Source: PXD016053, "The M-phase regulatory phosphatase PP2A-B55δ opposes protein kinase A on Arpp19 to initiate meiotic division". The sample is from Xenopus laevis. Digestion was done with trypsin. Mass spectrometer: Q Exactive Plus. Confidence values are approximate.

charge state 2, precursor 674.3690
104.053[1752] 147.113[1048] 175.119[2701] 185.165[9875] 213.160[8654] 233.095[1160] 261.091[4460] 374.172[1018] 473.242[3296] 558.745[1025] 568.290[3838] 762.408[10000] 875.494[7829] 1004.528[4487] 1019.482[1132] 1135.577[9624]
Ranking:
1. LVMELSGESVKR (confidence 90%)
Calculated mass: 1346.7228 Da | Precursor error: +0.5 ppm | Intensity explained: 96% | Bond coverage: 5 of 11 | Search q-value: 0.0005
Fragment assignments:
- 104.053: M immonium
- 175.119: y1
- 185.165: a2
- 213.160: b2
- 233.095: internal ME-CO
- 261.091: internal ME
- 374.172: internal MEL
- 473.242: b4
- 568.290: y10²⁺
- 762.408: y7
- 875.494: y8
- 1004.528: y9
- 1135.577: y10